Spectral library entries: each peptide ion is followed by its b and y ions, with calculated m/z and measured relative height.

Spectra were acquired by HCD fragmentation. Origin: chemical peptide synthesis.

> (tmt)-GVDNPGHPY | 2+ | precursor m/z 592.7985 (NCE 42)
peak 182.0812 4 y1
peak 279.1339 49 y2
peak 287.1917 7 b1
peak 386.2601 9 b2
peak 453.7352 1 b7++
peak 501.2870 68 b3
peak 615.3300 100 b4
peak 712.3827 20 b5
peak 769.4042 68 b6
peak 906.4631 3 b7

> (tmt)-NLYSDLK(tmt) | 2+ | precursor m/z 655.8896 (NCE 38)
peak 344.2131 98 b1
peak 376.2757 48 y1
peak 457.2972 57 b2
peak 489.3598 100 y2
peak 604.3867 14 y3
peak 620.3605 29 b3
peak 691.4188 33 y4
peak 707.3926 11 b4
peak 822.4195 63 b5
peak 854.4821 27 y5
peak 935.5035 9 b6
peak 967.5662 13 y6

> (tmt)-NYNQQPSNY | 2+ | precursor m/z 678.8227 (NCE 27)
peak 182.0812 1 y1
peak 296.1241 7 y2
peak 344.2131 3 b1
peak 383.1561 3 y3
peak 480.2089 35 y4
peak 507.2765 5 b2
peak 608.2675 1 y5
peak 621.3194 9 b3
peak 749.3780 19 b4
peak 877.4365 100 b5
peak 1061.5214 7 b7

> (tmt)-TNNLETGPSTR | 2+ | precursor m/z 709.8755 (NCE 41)
peak 175.1190 87 y1
peak 259.1401 24 y5++
peak 276.1666 18 y2
peak 331.2179 42 b1
peak 363.1987 3 y3
peak 445.2608 35 b2
peak 460.2514 24 y4
peak 517.2729 44 y5
peak 559.3038 97 b3
peak 618.3206 91 y6
peak 672.3878 64 b4
peak 747.3632 33 y7
peak 801.4304 100 b5
peak 860.4472 27 y8
peak 902.4781 33 b6
peak 959.4995 56 b7
peak 974.4902 24 y9
peak 1088.5331 40 y10
peak 1143.5844 5 b9

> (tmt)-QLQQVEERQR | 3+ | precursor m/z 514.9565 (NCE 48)
peak 175.1190 36 y1
peak 230.1430 10 y3++
peak 294.6642 12 y4++
peak 303.1775 18 y2
peak 358.2288 100 b1
peak 359.1855 2 y5++
peak 459.2786 4 y3
peak 471.3128 52 b2
peak 472.7491 1 y7++
peak 588.3212 3 y4
peak 593.3204 4 y9++
peak 599.3714 29 b3
peak 717.3638 2 y5
peak 727.4300 10 b4
peak 826.4984 2 b5

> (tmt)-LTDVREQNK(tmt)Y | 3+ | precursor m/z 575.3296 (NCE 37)
peak 182.0812 1 y1
peak 343.2543 9 b1
peak 407.7528 2 b5++
peak 444.3019 5 b2
peak 533.7958 2 y6++
peak 539.3391 5 y2
peak 559.3289 74 b3
peak 583.3300 100 y7++
peak 640.8434 1 y8++
peak 653.3820 5 y3
peak 658.3973 3 b4
peak 691.3673 2 y9++
peak 781.4406 3 y4
peak 910.4832 3 y5

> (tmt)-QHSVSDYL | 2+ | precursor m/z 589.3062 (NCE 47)
peak 132.1019 6 y1
peak 295.1652 6 y2
peak 341.1977 4 b4++
peak 358.2288 100 b1
peak 384.7137 4 b5++
peak 442.2272 3 b6++
peak 495.2877 61 b2
peak 582.3197 35 b3
peak 681.3881 5 b4
peak 768.4202 3 b5
peak 883.4471 7 b6

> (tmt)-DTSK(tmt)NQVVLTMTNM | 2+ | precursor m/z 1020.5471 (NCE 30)
peak 264.1013 9 y2
peak 345.1971 14 b1
peak 365.1489 9 y3
peak 446.2448 3 b2
peak 496.1894 4 y4
peak 533.2769 2 b3
peak 597.2371 2 y5
peak 616.3560 67 b7++
peak 665.8902 100 b8++
peak 710.3212 2 y6
peak 722.4322 76 b9++
peak 772.9561 63 b10++
peak 838.4763 15 b11++
peak 889.0001 16 b12++
peak 890.5347 3 b4
peak 946.0216 10 b13++
peak 1004.5777 4 b5
peak 1132.6362 6 b6
peak 1231.7047 9 b7
peak 1330.7731 10 b8
peak 1443.8572 5 b9
peak 1544.9048 2 b10

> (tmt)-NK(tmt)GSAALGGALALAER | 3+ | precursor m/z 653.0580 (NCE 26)
peak 175.1190 33 y1
peak 304.1616 2 y2
peak 344.2131 4 b1
peak 351.2392 9 b2++
peak 375.1987 3 y3
peak 379.7499 4 b3++
peak 423.2659 14 b4++
peak 458.7845 30 b5++
peak 485.7876 2 y10++
peak 488.2827 6 y4
peak 494.3030 68 b6++
peak 550.8450 100 b7++
peak 559.3198 11 y5
peak 579.3558 30 b8++
peak 607.8665 19 b9++
peak 643.3851 42 b10++
peak 672.4039 11 y6
peak 699.9271 37 b11++
peak 735.4457 47 b12++
peak 743.4410 6 y7
peak 791.9877 22 b13++
peak 800.4625 15 y8
peak 807.4805 7 y15++
peak 827.5062 13 b14++
peak 857.4839 54 y9
peak 892.0275 28 b15++
peak 916.5616 3 b5
peak 970.5680 19 y10
peak 987.5988 3 b6
peak 1041.6051 10 y11
peak 1112.6422 4 y12
peak 1199.6743 2 y13
peak 1256.6957 3 y14

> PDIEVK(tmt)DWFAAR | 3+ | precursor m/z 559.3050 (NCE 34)
peak 175.1190 15 y1
peak 213.0870 83 b2
peak 246.1561 2 y2
peak 317.1932 8 y3
peak 326.1711 19 b3
peak 455.2137 19 b4
peak 456.2736 7 b6++
peak 464.2616 26 y4
peak 513.7871 13 b7++
peak 554.2820 4 b5
peak 561.8165 62 y7++
peak 606.8267 2 b8++
peak 611.3507 60 y8++
peak 650.3409 32 y5
peak 675.8720 80 y9++
peak 732.4141 91 y10++
peak 765.3679 19 y6
peak 789.9275 100 y11++

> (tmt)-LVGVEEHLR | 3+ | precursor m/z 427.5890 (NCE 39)
peak 175.1190 30 y1
peak 213.1346 16 y3++
peak 277.6559 1 y4++
peak 288.2030 25 y2
peak 343.2543 49 b1
peak 425.2619 26 y3
peak 442.3227 30 b2
peak 499.3441 100 b3
peak 554.3045 22 y4
peak 598.4125 19 b4
peak 683.3471 24 y5
peak 727.4551 8 b5
peak 782.4155 2 y6
peak 839.4370 4 y7
peak 856.4977 2 b6
peak 938.5054 1 y8

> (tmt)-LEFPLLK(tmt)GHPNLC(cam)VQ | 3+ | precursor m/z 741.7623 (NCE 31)
peak 147.0764 12 y1
peak 246.1448 9 y2
peak 343.2543 4 b1
peak 406.1755 5 y3
peak 472.2969 6 b2
peak 519.2595 2 y4
peak 619.3653 6 b3
peak 650.4257 14 b7++
peak 678.9364 14 b8++
peak 697.8924 1 y10++
peak 716.4180 1 b4
peak 730.3552 23 y6
peak 747.4659 100 b9++
peak 795.9922 2 b10++
peak 802.9608 2 y12++
peak 829.5021 4 b5
peak 853.0137 10 b11++
peak 876.4951 2 y13++
peak 909.5557 10 b12++
peak 924.4356 3 y8
peak 941.0164 1 y14++
peak 942.5862 1 b6
peak 989.5710 10 b13++
peak 1039.1052 6 b14++

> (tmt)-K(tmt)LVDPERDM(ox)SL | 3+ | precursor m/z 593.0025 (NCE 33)
peak 219.1339 1 y2
peak 294.2177 3 b1++
peak 350.7597 5 b2++
peak 400.2939 7 b3++
peak 457.8074 100 b4++
peak 570.8551 3 b6++
peak 779.9368 3 b9++
peak 863.3928 17 y7
peak 978.4197 1 y8